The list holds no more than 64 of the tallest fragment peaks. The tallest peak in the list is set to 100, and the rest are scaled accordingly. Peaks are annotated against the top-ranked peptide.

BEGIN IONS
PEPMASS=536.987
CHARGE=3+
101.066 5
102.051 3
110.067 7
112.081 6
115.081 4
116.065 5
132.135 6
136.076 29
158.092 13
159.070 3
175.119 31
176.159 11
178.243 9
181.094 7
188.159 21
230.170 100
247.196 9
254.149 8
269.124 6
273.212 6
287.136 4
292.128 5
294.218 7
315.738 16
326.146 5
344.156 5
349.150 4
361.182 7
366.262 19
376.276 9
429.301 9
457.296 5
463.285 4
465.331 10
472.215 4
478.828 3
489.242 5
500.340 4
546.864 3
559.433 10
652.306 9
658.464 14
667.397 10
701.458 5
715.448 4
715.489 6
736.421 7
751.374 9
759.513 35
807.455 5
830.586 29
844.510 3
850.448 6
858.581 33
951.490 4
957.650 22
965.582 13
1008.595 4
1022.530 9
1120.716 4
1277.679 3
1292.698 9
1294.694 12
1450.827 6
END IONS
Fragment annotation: 175.119 [y1], 361.182 [y3], 181.094 [y3^2+], 489.242 [y4], 652.306 [y5], 751.374 [y6], 850.448 [y7], 951.490 [y8], 1022.530 [y9], 294.218 [b1^2+], 658.464 [b2], 759.513 [b3], 858.581 [b4], 957.650 [b5], 1120.716 [b6], 158.092 [y1-17], 287.136 [y2-17], 344.156 [y3-17], 472.215 [y4-17], 559.433 [a1], 830.586 [a4], 349.150 [int. YQG], 136.076 [Imm-Y], 230.170 [whole tag]
Suggested sequence: (+229.16)-K(+229.16)ATVVYQGER
How sure: 99%
Molecular formula: C66[13C]8H123N17[15N]2O20
Calculated mass: 1607.9401 Da
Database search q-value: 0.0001
Protein: Beta-2-glycoprotein 1 (APOH, P02749)
Residues: 270-279
Stretches of unproven order: G8-E9

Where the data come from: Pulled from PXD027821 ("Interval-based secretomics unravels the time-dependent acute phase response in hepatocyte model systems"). Species of origin: Homo sapiens. Proteins were cut into peptides with trypsin. Measurements were performed with Q Exactive as the instrument.